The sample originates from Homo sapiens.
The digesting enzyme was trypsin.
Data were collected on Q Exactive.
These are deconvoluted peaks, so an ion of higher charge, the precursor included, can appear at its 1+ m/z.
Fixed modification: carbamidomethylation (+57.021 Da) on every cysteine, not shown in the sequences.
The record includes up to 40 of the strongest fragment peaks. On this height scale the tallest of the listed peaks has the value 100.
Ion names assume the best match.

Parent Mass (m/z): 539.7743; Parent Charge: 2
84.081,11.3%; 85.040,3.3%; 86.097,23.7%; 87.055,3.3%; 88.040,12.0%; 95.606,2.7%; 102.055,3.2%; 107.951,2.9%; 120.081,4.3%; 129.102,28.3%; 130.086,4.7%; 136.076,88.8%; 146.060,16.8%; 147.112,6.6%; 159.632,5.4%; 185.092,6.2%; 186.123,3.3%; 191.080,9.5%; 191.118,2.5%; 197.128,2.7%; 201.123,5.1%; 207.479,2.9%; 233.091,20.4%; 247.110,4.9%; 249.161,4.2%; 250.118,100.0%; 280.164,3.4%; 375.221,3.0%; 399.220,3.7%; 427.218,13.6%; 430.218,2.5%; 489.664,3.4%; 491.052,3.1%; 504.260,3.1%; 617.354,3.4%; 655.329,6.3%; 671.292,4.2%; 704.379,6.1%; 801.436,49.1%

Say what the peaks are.
y1 +K: 147.112
y3 +LD: 375.221
y4 +E: 504.260
y5 +L: 617.354
y6 +S: 704.379
y7 +P: 801.436
y1-H2O: 129.102
y1-NH3: 130.086
a1: 87.055
a2: 250.118
internal-PS: 185.092
internal-SL: 201.123
internal-PSLE: 427.218
internal-PSLELD: 655.329
imm. K-NH3: 84.081
imm. L/I: 86.097
imm. D: 88.040
imm. E: 102.055
imm. Y: 136.076

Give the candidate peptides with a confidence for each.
{"NYPSLELDK": 0.99}

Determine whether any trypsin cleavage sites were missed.
No site was missed.

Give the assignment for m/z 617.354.
You are looking at y5 at m/z 617.354, which corresponds to the last 5 residues (LELDK), charge 1+.